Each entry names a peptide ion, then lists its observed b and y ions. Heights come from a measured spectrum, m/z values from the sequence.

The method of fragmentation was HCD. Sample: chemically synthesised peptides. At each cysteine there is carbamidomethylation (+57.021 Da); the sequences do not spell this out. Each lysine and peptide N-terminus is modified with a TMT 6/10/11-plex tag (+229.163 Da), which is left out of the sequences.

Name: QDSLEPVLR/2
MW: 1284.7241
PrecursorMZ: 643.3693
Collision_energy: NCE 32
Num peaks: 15
175.119 49 y1
288.203 4 y2
358.229 17 b1
473.256 43 b2
484.324 69 y4
560.288 12 b3
613.367 4 y5
673.372 22 b4
726.451 4 y6
802.414 100 b5
813.483 47 y7
899.467 7 b6
928.510 23 y8
998.536 30 b7
1111.620 17 b8

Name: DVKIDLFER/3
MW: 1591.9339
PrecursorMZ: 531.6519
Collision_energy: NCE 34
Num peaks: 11
175.119 34 y1
345.197 10 b1
401.265 7 b3^2
457.807 3 b4^2
515.321 100 b5^2
564.314 34 y4
571.863 31 b6^2
575.345 3 y7^2
624.879 17 y8^2
645.397 24 b7^2
709.918 41 b8^2

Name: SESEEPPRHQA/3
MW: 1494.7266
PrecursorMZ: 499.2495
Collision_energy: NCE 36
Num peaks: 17
218.114 3 y2
304.667 4 y5^2
317.202 7 b1
353.193 24 y6^2
355.172 7 y3
446.245 30 b2
511.274 7 y4
533.277 50 b3
571.288 25 b8^2
608.326 73 y5
639.817 12 b9^2
662.319 100 b4
705.379 73 y6
791.362 67 b5
834.422 5 y7
888.415 1 b6
1050.496 1 y9

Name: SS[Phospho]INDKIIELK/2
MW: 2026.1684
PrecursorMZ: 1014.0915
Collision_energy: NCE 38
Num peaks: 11
317.202 24 b1
376.276 78 y1
484.201 13 b2
489.360 68 y2
601.418 100 y6^2
618.402 47 y3
715.953 22 y8^2
731.486 43 y4
772.495 31 y9^2
844.570 19 y5
1201.828 40 y6

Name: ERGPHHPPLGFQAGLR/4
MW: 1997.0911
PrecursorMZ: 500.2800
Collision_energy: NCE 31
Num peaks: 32
175.119 7 y1
258.161 1 b2^2
272.664 2 y5^2
288.203 1 y2
315.173 5 b6^3
345.224 14 y3
347.524 10 b7^3
379.875 3 b8^3
403.727 11 b5^2
416.262 33 y4
417.570 12 b9^3
436.577 11 b10^3
472.257 100 b6^2
476.262 13 y13^3
479.777 9 y9^2
485.600 4 b11^3
520.783 11 b7^2
528.303 40 y10^2
544.320 25 y5
551.965 1 b13^3
569.309 1 b8^2
625.851 7 b9^2
654.362 31 b10^2
691.389 6 y6
713.889 8 y13^2
727.896 15 b11^2
748.410 25 y7
791.926 2 b12^2
806.447 7 b5
861.494 7 y8
943.506 7 b6
958.547 9 y9

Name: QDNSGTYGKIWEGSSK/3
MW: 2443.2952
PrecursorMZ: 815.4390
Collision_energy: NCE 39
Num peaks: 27
358.229 49 b1
376.276 40 y1
463.308 30 y2
473.256 100 b2
550.340 21 y3
587.299 24 b3
607.361 92 y4
674.331 15 b4
705.375 70 b9^2
725.427 12 y9^2
731.352 13 b5
736.404 47 y5
761.917 20 b10^2
806.959 7 y10^2
832.400 18 b6
854.957 10 b11^2
857.482 3 y11^2
885.993 9 y12^2
919.478 11 b12^2
922.483 51 y6
929.509 5 y13^2
947.989 4 b13^2
986.531 13 y14^2
995.463 10 b7
1035.567 24 y7
1044.044 9 y15^2
1052.485 12 b8

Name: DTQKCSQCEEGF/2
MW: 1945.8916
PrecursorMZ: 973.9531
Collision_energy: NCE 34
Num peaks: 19
166.086 11 y1
223.108 8 y2
345.197 62 b1
352.150 2 y3
446.245 16 b2
574.303 19 b3
589.816 25 b6^2
641.224 4 y5
653.845 52 b7^2
733.860 58 b8^2
798.382 100 b9^2
862.903 97 b10^2
891.414 48 b11^2
931.561 11 b4
1091.592 5 b5
1178.624 5 b6
1306.683 8 b7
1373.603 7 y9
1602.709 9 y11

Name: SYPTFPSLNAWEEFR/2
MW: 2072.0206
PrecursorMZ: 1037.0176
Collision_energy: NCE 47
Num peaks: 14
175.119 29 y1
317.202 100 b1
322.187 32 y2
451.230 8 y3
480.266 37 b2
577.318 3 b3
580.273 3 y4
678.366 12 b4
766.352 2 y5
825.434 8 b5
837.389 4 y6
1009.519 2 b7
1151.548 1 y9
1248.601 3 y10